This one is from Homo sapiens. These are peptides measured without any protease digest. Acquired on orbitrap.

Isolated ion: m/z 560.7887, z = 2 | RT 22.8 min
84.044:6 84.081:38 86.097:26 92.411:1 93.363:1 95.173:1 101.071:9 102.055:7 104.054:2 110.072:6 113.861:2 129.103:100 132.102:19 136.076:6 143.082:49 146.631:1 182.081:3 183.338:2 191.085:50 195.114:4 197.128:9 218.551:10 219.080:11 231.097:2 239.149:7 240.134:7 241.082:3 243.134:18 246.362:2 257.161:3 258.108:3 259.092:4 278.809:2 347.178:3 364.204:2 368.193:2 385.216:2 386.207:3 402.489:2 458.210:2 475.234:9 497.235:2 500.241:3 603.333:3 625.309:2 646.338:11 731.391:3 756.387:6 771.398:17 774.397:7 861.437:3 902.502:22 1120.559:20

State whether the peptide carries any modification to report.
Nope.

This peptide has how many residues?
The peptide is 9 residues long.

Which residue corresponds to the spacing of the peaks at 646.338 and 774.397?
The spacing of 128.059 matches glutamine (Q), whose residue mass is 128.059.

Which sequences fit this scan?
SMKQKQEEI, probability 99%

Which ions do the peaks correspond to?
| m/z | ion |
|---|---|
| 132.102 | y1 +I |
| 646.338 | y5 |
| 774.397 | y6 +Q |
| 902.502 | y7 +K |
| 219.080 | b2 +SM |
| 347.178 | b3 +K |
| 475.234 | b4 +Q |
| 603.333 | b5 +K |
| 731.391 | b6 +Q |
| 243.134 | y2-H2O |
| 500.241 | y4-H2O |
| 756.387 | y6-H2O |
| 458.210 | b4-NH3 |
| 191.085 | a2 |
| 368.193 | int. KQE-H2O |
| 386.207 | int. KQE |
| 84.044 | imm E-H2O |
| 84.081 | imm K-NH3 |
| 86.097 | imm L/I |
| 101.071 | imm Q |
| 102.055 | imm E |
| 104.054 | imm M |

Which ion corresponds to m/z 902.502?
m/z 902.502 represents y7, namely the last 7 residues (KQKQEEI), charge 1+.

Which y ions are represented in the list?
y1, y5, y6 and y7.

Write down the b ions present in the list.
b2, b3, b4, b5 and b6.

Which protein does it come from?
Geminin (GMNN, O75496), residues 4 to 12.